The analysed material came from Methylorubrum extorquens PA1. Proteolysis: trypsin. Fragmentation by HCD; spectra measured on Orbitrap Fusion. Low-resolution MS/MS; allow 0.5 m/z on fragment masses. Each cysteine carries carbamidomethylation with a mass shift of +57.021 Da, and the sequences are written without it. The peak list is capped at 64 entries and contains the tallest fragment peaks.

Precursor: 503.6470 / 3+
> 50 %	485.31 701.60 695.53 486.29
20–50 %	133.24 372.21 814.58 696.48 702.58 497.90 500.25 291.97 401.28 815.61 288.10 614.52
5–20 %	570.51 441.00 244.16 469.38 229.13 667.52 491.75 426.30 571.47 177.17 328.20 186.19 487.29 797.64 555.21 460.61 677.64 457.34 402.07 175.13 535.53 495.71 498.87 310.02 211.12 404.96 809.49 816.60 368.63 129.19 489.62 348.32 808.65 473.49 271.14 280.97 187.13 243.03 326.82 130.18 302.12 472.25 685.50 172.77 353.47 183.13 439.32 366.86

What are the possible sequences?
RNTIPILSNVLLR
ID confidence: near certain

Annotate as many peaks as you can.
a1 = 129.19, y1 = 175.13, b2 = 271.14, y2 = 288.10, b5 2+ = 291.97, b6 2+ = 348.32, b3 = 372.21, y3 = 401.28, b7 2+ = 404.96, b4 = 485.31, precursor-H2O 3+ = 497.90, y4 = 500.25, y5 = 614.52, b6 = 695.53, b6 M+1 = 696.48, y6 = 701.60, y6 M+1 = 702.58, b7 = 808.65, y7 = 814.58, y7 M+1 = 815.61